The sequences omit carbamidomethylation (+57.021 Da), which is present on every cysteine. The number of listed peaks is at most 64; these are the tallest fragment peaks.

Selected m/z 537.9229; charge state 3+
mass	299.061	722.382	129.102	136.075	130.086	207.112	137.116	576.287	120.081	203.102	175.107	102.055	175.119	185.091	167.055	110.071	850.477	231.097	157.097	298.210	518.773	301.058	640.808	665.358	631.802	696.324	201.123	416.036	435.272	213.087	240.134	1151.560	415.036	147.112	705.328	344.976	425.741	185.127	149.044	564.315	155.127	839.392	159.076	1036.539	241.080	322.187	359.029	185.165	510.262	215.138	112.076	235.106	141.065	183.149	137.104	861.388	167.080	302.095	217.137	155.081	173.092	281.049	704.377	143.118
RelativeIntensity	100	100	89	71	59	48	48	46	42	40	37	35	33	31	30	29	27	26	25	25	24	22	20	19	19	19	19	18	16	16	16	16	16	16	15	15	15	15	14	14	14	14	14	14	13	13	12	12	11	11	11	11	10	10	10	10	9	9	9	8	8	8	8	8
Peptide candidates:
- TTEEN(deam)GEKGTEIFR - very strong
Modifications: deamidation on N5
Molecular formula: C67H106N18O28
Monoisotopic mass: 1610.7424 Da
Error: +2.8 ppm
Backbone bonds with an ion: 11 of 13
Species: Homo sapiens
Fragment matches: 102.06 -> immonium E | 120.08 -> immonium F | 175.11 -> a2 | 175.12 -> y1 | 185.09 -> b2-H2O | 203.10 -> b2 | 302.10 -> EN(deam)G internal | 322.19 -> y2 | 425.74 -> y7(2+) | 435.27 -> y3 | 510.26 -> y9-NH3(2+) | 518.77 -> y9(2+) | 564.32 -> y4 | 576.29 -> y10(2+) | 631.80 -> y11-H2O(2+) | 640.81 -> y11(2+) | 665.36 -> y5 | 696.32 -> y12-H2O(2+) | 704.38 -> y6-H2O | 705.33 -> y12(2+) | 722.38 -> y6 | 850.48 -> y7 | 1036.54 -> y9 | 1151.56 -> y10

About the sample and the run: The sample under study is from Homo sapiens. Peptides were produced with trypsin as the protease. Fragmentation was done with HCD.